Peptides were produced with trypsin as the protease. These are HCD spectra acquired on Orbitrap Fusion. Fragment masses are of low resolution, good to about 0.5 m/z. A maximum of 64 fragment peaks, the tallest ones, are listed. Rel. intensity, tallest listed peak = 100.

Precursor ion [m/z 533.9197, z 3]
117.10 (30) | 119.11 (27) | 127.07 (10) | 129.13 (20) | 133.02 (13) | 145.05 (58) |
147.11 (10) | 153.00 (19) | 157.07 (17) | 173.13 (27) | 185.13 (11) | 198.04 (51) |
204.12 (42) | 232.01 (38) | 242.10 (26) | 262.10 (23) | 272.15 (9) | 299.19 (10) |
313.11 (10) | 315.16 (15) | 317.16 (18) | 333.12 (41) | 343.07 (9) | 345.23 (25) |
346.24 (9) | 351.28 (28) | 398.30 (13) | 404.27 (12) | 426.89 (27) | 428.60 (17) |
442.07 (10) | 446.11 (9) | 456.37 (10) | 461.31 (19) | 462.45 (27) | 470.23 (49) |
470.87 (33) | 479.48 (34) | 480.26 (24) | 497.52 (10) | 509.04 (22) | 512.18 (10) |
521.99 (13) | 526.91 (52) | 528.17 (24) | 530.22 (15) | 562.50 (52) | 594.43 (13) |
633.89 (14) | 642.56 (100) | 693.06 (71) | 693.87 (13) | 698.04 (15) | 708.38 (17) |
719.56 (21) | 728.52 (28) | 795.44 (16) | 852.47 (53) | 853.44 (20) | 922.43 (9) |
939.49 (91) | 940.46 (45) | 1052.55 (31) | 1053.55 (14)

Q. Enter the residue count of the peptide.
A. 16 amino acid residues.

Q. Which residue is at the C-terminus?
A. The residue is lysine (K).

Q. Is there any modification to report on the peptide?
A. Modified: yes (carbamidomethylation on C5).

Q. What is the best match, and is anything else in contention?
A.
#1 GSATC[Carbamidomethyl]ALSGSNDKFGK, probability 0.99

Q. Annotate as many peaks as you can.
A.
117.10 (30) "a2" | 119.11 (27) "unassigned" | 127.07 (10) "b2-H2O" | 129.13 (20) "y1-H2O" | 133.02 (13) "unassigned" | 145.05 (58) "b2" |
147.11 (10) "y1" | 153.00 (19) "unassigned" | 157.07 (17) "unassigned" | 173.13 (27) "unassigned" | 185.13 (11) "unassigned" | 198.04 (51) "unassigned" |
204.12 (42) "y2" | 232.01 (38) "unassigned" | 242.10 (26) "unassigned" | 262.10 (23) "unassigned" | 272.15 (9) "unassigned" | 299.19 (10) "b4-H2O" |
313.11 (10) "unassigned" | 315.16 (15) "unassigned" | 317.16 (18) "b4" | 333.12 (41) "unassigned" | 343.07 (9) "unassigned" | 345.23 (25) "unassigned" |
346.24 (9) "unassigned" | 351.28 (28) "y3" | 398.30 (13) "y7^2+" | 404.27 (12) "unassigned" | 426.89 (27) "y8^2+" | 428.60 (17) "unassigned" |
442.07 (10) "unassigned" | 446.11 (9) "unassigned" | 456.37 (10) "unassigned" | 461.31 (19) "y4-H2O or y9-H2O^2+" | 462.45 (27) "unassigned" | 470.23 (49) "y9^2+" |
470.87 (33) "unassigned" | 479.48 (34) "y4" | 480.26 (24) "unassigned" | 497.52 (10) "unassigned" | 509.04 (22) "unassigned" | 512.18 (10) "unassigned" |
521.99 (13) "unassigned" | 526.91 (52) "y10^2+" | 528.17 (24) "prec-H2O^3+" | 530.22 (15) "b6-H2O" | 562.50 (52) "y11^2+" | 594.43 (13) "y5" |
633.89 (14) "unassigned" | 642.56 (100) "y12^2+" | 693.06 (71) "y13^2+" | 693.87 (13) "unassigned" | 698.04 (15) "unassigned" | 708.38 (17) "y6" |
719.56 (21) "unassigned" | 728.52 (28) "y14^2+" | 795.44 (16) "y7" | 852.47 (53) "y8" | 853.44 (20) "y8 isotope" | 922.43 (9) "y9-NH3" |
939.49 (91) "y9" | 940.46 (45) "y9 isotope" | 1052.55 (31) "y10" | 1053.55 (14) "y10 isotope"